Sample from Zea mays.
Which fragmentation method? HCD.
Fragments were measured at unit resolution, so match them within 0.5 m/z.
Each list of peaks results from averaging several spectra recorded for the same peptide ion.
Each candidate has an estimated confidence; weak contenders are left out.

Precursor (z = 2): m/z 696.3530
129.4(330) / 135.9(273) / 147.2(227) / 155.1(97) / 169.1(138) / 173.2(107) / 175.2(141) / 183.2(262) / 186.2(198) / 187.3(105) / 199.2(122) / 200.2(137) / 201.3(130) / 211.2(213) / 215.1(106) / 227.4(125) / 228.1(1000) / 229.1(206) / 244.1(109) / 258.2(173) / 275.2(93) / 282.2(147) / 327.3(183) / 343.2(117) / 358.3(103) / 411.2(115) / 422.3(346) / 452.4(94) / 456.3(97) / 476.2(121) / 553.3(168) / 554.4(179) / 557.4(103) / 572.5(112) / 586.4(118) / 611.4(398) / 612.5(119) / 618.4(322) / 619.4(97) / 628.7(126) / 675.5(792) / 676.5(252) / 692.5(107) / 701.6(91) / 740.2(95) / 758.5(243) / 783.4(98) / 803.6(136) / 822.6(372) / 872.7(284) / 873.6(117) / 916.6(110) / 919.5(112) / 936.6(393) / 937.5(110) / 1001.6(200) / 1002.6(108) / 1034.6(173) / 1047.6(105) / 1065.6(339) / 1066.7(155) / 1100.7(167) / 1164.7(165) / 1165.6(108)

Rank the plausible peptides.
LNVENFGPVM[Oxidation]QK - confident

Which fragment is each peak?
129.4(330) [none] / 135.9(273) [none] / 147.2(227) [y1] / 155.1(97) [none] / 169.1(138) [none] / 173.2(107) [none] / 175.2(141) [none] / 183.2(262) [none] / 186.2(198) [none] / 187.3(105) [none] / 199.2(122) [none] / 200.2(137) [a2] / 201.3(130) [none] / 211.2(213) [b2-NH3] / 215.1(106) [none] / 227.4(125) [none] / 228.1(1000) [b2] / 229.1(206) [none] / 244.1(109) [none] / 258.2(173) [y2-NH3] / 275.2(93) [y2] / 282.2(147) [none] / 327.3(183) [b3] / 343.2(117) [none] / 358.3(103) [none] / 411.2(115) [none] / 422.3(346) [y3] / 452.4(94) [none] / 456.3(97) [b4] / 476.2(121) [none] / 553.3(168) [b5-NH3] / 554.4(179) [none] / 557.4(103) [none] / 572.5(112) [none] / 586.4(118) [none] / 611.4(398) [none] / 612.5(119) [none] / 618.4(322) [y5] / 619.4(97) [y5 iso1] / 628.7(126) [none] / 675.5(792) [y6] / 676.5(252) [y6 iso1] / 692.5(107) [none] / 701.6(91) [none] / 740.2(95) [none] / 758.5(243) [none] / 783.4(98) [none] / 803.6(136) [none] / 822.6(372) [y7] / 872.7(284) [none] / 873.6(117) [none] / 916.6(110) [none] / 919.5(112) [y8-NH3] / 936.6(393) [y8] / 937.5(110) [y8 iso1] / 1001.6(200) [none] / 1002.6(108) [none] / 1034.6(173) [none] / 1047.6(105) [y9-H2O] / 1065.6(339) [y9] / 1066.7(155) [y9 iso1] / 1100.7(167) [b10-NH3] / 1164.7(165) [y10] / 1165.6(108) [y10 iso1]

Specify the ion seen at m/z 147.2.
The peak at m/z 147.2 is y1: the last residue (K), charge 1+.

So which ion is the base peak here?
m/z 228.1 is identified as b2, representing the first 2 residues (LN), charge 1+.